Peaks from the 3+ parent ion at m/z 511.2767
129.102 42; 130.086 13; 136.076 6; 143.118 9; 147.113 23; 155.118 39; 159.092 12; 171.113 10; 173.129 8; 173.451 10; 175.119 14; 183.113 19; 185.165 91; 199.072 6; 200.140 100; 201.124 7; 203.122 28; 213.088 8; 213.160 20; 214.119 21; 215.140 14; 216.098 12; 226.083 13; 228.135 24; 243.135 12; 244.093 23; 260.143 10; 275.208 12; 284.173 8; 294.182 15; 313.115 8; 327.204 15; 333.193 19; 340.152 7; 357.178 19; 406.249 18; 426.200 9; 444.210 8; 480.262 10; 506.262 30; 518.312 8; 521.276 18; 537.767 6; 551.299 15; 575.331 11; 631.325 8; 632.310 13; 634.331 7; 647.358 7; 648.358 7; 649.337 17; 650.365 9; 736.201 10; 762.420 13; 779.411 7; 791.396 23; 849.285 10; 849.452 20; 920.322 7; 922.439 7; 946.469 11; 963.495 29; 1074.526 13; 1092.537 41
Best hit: LVNIENSLQDMKK - 50% / LVNLENSLQDMKK - 50%
I/L variants: identical fragment masses.
Matched peaks under the best match:
129.102  y1-H2O
130.086  y1-NH3
147.113  y1
185.165  a2
213.160  b2
275.208  y2
327.204  b3
357.178  internal NIE
406.249  y3
444.210  internal IENS
521.276  y4
537.767  y9-H2O 2+
631.325  y5-H2O
632.310  y5-NH3
649.337  y5
762.420  y6
849.452  y7
946.469  y8-NH3
963.495  y8
1074.526  y9-H2O
1092.537  y9

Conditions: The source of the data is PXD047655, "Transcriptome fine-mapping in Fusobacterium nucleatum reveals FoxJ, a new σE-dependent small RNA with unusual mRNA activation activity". Material from Fusobacterium nucleatum subsp. nucleatum ATCC 23726 was analysed. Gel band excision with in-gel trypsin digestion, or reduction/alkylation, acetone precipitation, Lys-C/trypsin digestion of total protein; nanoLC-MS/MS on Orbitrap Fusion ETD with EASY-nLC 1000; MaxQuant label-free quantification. Recorded for this sample: strain: ATCC 23726; material: cells; genome: NZ_CP028109.1. Digestion: trypsin. Instrument used: Orbitrap Fusion. Fragmentation used: HCD.